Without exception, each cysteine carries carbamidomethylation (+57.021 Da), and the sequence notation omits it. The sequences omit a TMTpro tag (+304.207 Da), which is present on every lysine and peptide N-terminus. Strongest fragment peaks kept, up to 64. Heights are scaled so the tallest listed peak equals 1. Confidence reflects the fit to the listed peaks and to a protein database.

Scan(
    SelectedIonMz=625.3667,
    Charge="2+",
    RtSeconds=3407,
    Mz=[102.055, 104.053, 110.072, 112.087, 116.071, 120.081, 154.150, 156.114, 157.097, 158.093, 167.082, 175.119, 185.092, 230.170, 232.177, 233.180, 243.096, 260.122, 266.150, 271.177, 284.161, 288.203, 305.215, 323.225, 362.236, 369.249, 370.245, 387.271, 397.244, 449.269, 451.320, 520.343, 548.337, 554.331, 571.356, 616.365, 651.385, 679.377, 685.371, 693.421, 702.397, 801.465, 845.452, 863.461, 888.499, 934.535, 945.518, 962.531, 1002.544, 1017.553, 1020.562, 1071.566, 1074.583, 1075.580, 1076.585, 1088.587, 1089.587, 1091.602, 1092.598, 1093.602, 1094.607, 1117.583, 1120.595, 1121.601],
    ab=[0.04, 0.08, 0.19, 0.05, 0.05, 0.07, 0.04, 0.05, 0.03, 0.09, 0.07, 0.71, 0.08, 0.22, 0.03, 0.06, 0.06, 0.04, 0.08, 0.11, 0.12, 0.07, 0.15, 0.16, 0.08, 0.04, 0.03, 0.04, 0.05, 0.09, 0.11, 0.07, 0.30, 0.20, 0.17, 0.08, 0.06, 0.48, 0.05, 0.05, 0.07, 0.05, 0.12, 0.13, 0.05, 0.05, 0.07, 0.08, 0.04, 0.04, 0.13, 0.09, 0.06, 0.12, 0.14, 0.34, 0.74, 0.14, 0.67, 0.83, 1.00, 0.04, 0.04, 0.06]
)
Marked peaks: 104.05 (imm(M)) | 112.09 (imm(R-NH3)) | 158.09 (y1-NH3) | 175.12 (y1) | 266.15 (internal PSV-H2O) | 271.18 (y2-NH3) | 284.16 (internal PSV) | 288.20 (y2) | 305.22 (whole tag) | 362.24 (b1) | 370.25 (y3-NH3) | 387.27 (y3) | 397.24 (internal PSVI) | 449.27 (b2) | 520.34 (a3) | 548.34 (b3) | 554.33 (y5-NH3) | 571.36 (y5) | 616.37 (precursor-H2O(2+)) | 651.39 (a4) | 679.38 (b4) | 685.37 (y6-NH3) | 702.40 (y6) | 801.47 (y7) | 845.45 (b6-H2O) | 863.46 (b6) | 888.50 (y8) | 934.54 (a7) | 962.53 (b7)
Ranked matches:
#1 GSVMPSVIR 99%
Elemental formula: C48[13C]7H97N13[15N]2O15S
Calculated mass: 1248.7185 Da
Cleavages seen: 7 of 8
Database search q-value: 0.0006
Protein's organism: Homo sapiens
Measured neutral mass: 1248.719 Da
Order taken from the database: P5-S6

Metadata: Experimental condition: organism: Homo sapiens; influenza A virus; strain: A549; material: cells; fraction: F14. Digest: trypsin. The method of fragmentation was HCD.